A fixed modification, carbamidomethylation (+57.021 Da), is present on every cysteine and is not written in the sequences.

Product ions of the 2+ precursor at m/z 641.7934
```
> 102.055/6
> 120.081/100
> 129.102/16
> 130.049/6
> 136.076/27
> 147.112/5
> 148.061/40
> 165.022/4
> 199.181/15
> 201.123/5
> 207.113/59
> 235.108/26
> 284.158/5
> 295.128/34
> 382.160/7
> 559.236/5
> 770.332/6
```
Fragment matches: {"148.06": "y1", "295.13": "y2", "382.16": "y3", "201.12": "b2", "559.24": "b5", "130.05": "y1-H2O", "770.33": "b7-H2O", "207.11": "internal-SF-CO", "235.11": "internal-SF", "102.06": "imm. E", "120.08": "imm. F"}
Candidate sequences:
1. VTENDQTISFE (0.99)
Mods: none; Chemical formula: C54H83N13O23; Mass error: -0.2 ppm; Intensity explained: 80%; Bond coverage: 5 of 10; Protein: Sucrose phosphorylase (gtfA, P10249); Observed mass: 1281.572 Da; Order not fixed by the main ion series: V1-T2, E3-D5, Q6-I8

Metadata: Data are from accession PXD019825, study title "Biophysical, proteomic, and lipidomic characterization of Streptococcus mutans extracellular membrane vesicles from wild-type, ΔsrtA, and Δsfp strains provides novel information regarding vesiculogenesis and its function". Taxon: Streptococcus mutans serotype C. Recorded for this sample: material: cytoplasmic membrane; medium: Terleckyj defined medium; genotype: srtA deletion. Proteins were cut into peptides with trypsin. MS instrument: Q Exactive HF.